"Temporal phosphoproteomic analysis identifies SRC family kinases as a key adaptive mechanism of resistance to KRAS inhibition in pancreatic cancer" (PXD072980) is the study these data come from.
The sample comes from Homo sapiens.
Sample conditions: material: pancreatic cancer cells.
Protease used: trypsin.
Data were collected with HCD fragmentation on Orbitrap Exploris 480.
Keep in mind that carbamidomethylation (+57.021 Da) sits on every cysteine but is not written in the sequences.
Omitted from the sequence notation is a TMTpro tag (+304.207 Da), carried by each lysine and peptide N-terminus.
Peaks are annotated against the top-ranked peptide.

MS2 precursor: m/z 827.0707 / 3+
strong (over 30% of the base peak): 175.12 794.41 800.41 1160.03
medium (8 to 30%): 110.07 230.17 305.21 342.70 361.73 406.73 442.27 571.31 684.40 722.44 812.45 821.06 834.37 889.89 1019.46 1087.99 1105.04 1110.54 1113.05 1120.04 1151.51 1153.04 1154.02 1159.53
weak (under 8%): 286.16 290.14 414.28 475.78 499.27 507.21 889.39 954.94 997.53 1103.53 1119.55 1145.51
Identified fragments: immonium H = 110.07, y1+ = 175.12, b2++ = 286.16, y2+ = 290.14, whole tag = 305.21, b3++ = 342.70, y3++ = 361.73, b4++ = 406.73, a1+ = 414.28, b1+ = 442.27, y5++ = 475.78, b6++ = 499.27, b2+ = 571.31, b3+ = 684.40, y3+ = 722.44, prec-H3PO4+++ = 794.41, b4+ = 812.45, prec-H2O+++ = 821.06, y10++ = 834.37, y11-H2O++ = 889.39, y11-NH3++ = 889.89, y12++ = 954.94, b6+ = 997.53, y13++ = 1019.46, b13++ = 1153.04
Candidates: {"HELQANCY(ph)EEVKDR": "99%"}
PTMs: phosphorylation on Y8
Molecular formula: C90[13C]14H166N25[15N]4O36PS
Calculated mass: 2478.1860 Da
Mass error: +1.7 ppm
Explained intensity: 56%
Bond coverage: 9 of 13
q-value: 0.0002
Precursor neutral mass: 2478.190 Da
Stretches of unproven order: A5-N6, C7-E9, E10-V11